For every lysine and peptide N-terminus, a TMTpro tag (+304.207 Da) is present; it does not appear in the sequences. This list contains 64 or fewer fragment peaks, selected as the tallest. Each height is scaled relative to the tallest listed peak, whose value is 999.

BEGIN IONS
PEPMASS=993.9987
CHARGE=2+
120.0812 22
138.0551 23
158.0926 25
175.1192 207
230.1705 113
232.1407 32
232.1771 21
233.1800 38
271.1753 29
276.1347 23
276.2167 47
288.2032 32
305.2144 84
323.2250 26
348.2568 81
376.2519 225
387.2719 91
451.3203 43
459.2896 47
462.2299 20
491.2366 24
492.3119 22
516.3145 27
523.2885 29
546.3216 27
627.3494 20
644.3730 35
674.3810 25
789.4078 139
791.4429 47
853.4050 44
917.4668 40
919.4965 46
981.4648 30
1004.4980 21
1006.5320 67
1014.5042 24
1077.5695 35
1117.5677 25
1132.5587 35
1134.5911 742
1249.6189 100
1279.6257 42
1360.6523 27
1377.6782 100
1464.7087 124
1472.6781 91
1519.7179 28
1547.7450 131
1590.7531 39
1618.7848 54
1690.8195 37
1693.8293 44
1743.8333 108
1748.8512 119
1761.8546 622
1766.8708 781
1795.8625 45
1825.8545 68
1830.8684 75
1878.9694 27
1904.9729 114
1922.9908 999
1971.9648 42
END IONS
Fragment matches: 175.1192: y1 | 288.2032: y2 | 387.2719: y3 | 516.3145: y4 | 644.3730: y5 | 791.4429: y6 | 919.4965: y7 | 1006.5320: y8 | 1077.5695: y9 | 1134.5911: y10 | 1249.6189: y11 | 1377.6782: y12 | 1464.7087: y13 | 376.2519: b1 | 523.2885: b2 | 853.4050: b5 | 981.4648: b7 | 158.0926: y1-17 | 271.1753: y2-17 | 627.3494: y5-17 | 1117.5677: y10-17 | 1360.6523: y12-17 | 1547.7450: y14-64 | 459.2896: b2-64 | 546.3216: b3-64 | 674.3810: b4-64 | 789.4078: b5-64 | 917.4668: b7-64 | 1004.4980: b8-64 | 1132.5587: b9-64 | 1279.6257: b10-64 | 1795.8625: b14-17 | 348.2568: a1 | 120.0812: immonium F | 305.2144: whole tag
Best candidate: AM[+15.9949]SQDGASQFQEVIR, 0.99
Modified residues: oxidation on M2; Chemical formula: C77[13C]7H136N22[15N]2O29S; Theoretical neutral mass: 1985.9801 Da; Precursor error: +1.4 ppm; Backbone bonds with an ion: 14 of 14; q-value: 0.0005; Neutral mass: 1985.983 Da; Order not shown by the fragments: none

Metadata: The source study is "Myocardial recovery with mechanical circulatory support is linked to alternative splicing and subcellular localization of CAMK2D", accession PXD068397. The specimen is from Homo sapiens. The study seeks molecular signatures of myocardial recovery (reverse remodeling) after left ventricular assist device support in heart failure. Paired pre- and post-LVAD myocardial samples from responders and non-responders, plus non-failing control hearts, were profiled by RNA-seq and TMT proteomics and phosphoproteomics, with follow-up in rodent cardiomyocytes and engineered heart tissues. Enzymatic digestion was performed using trypsin. Spectra were acquired on Q Exactive HF-X. Where isotope peaks gave a fragment's charge, it was converted to its singly charged m/z.